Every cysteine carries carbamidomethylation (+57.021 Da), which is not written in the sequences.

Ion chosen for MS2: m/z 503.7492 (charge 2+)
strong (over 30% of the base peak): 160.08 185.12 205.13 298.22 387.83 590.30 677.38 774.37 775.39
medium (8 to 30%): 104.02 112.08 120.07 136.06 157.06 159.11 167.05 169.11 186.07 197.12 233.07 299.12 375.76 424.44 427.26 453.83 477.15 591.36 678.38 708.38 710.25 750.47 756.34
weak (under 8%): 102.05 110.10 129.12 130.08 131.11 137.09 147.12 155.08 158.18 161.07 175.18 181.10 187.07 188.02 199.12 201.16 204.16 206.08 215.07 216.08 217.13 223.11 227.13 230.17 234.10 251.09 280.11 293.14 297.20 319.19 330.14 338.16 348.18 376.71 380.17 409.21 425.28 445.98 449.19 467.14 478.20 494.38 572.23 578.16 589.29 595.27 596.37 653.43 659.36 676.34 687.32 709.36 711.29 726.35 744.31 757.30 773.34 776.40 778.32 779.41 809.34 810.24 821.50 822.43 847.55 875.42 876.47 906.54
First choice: MTPSYEIR(+10.01) (confidence 0.99)
Share of listed intensity explained: 51%
Backbone bonds with an ion: 7 of 7
Order taken from the database: none
Annotated peaks: y_6 774.37 | y_5 677.38 | y_2 298.22 | y_4 590.30 | y_6++ 387.83 | y_1 185.12 | a_2 205.13 | y_6 isotope 775.39 | y_5 isotope 678.38 | b_2 233.07 | imm Y 136.06 | y_4 isotope 591.36 | y_6-H2O 756.34 | y_1-H2O 167.05 | y_3 427.26 | y_7 875.42 | y_5-H2O 659.36 | b_3 330.14 | y_3-H2O 409.21 | b_2-H2O 215.07 | y_7 isotope 876.47

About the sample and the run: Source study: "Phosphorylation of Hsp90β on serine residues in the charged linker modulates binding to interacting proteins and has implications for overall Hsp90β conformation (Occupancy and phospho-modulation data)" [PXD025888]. This sample is of Homo sapiens origin. The instrument in this experiment was Orbitrap Fusion. Expect fragment mass errors of up to 0.5 m/z.